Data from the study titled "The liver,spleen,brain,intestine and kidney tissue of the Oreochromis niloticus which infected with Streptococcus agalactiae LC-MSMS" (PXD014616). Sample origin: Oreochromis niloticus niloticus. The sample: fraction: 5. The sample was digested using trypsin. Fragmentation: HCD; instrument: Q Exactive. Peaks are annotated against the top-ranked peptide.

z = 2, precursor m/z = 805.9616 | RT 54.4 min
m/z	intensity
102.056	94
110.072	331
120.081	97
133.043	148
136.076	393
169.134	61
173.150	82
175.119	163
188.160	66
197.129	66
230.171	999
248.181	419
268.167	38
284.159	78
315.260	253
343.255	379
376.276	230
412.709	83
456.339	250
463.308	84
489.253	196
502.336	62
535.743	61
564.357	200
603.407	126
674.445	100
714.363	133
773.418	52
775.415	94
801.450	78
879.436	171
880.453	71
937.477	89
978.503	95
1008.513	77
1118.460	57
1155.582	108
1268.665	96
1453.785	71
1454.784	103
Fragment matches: y1 (376.276); y2 (463.308); y3 (564.357); y6 (880.453); y7 (937.477); y8 (1008.513); y9 (1155.582); y10 (1268.665); b1 (343.255); b2 (456.339); b3 (603.407); b4 (674.445); a1 (315.260); imm. F (120.081); tag ion (230.171)
Candidates, best first: {"(tmt)-IIFAGNSDTSK(tmt)": 0.99}
Mods: a TMT 6/10/11-plex tag on the N-terminus and a TMT 6/10/11-plex tag on K11 | Calculated mass: 1609.9081 Da | Precursor mass error: +0.3 ppm | Intensity explained: 50% | From protein: Uncharacterized protein (A0A669B9L4) | Protein's organism: Oreochromis niloticus | Measured neutral mass: 1609.909 Da